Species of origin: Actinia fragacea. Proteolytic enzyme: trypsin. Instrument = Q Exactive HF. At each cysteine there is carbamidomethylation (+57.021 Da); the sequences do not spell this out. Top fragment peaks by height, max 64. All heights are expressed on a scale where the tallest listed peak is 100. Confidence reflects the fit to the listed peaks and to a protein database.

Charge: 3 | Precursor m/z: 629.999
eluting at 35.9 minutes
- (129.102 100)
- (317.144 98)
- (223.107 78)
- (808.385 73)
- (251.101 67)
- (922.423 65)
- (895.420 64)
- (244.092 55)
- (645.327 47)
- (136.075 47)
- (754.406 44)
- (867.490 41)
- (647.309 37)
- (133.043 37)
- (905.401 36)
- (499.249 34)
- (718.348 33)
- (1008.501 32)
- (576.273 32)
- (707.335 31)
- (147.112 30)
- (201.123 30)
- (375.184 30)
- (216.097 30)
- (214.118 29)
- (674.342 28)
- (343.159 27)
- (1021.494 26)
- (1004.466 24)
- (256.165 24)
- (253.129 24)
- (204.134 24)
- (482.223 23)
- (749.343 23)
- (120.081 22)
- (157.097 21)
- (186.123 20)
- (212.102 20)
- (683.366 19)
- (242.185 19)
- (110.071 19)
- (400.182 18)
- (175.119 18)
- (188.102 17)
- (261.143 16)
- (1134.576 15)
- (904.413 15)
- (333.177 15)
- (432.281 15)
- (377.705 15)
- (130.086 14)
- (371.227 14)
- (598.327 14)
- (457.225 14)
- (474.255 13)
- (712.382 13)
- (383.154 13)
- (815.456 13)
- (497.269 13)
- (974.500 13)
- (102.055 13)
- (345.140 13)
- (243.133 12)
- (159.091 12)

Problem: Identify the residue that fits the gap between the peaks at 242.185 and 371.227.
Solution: Observed 129.042, residue mass 129.043, matched to glutamate (E).

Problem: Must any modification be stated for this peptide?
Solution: Nope.

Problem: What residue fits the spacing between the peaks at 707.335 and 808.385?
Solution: The interval measures 101.050 and matches threonine (T), residue mass 101.048.

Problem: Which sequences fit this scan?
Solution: LKEPNTAIVNTCDLTAK (almost certain)

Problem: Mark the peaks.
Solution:
- 147.112: y(1)
- 432.281: y(4)
- 707.335: y(6)
- 808.385: y(7)
- 922.423: y(8)
- 1021.494: y(9)
- 1134.576: y(10)
- 242.185: b(2)
- 371.227: b(3)
- 683.366: b(6)
- 754.406: b(7)
- 377.705: b(7)^2
- 867.490: b(8)
- 129.102: y(1)-H2O
- 130.086: y(1)-NH3
- 201.123: y(2)-NH3
- 904.413: y(8)-H2O
- 905.401: y(8)-NH3
- 1004.466: y(9)-NH3
- 645.327: y(12)-NH3^2
- 497.269: internal PNTAI
- 102.055: E immonium
- 133.043: C(cam) immonium

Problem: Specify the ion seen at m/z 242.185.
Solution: Identity of m/z 242.185: b(2) - the first 2 residues (LK), charge 1+.

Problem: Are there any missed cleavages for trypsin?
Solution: 1, C-terminal to K2.

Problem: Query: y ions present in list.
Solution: y1, y4, y6, y7, y8, y9 and y10.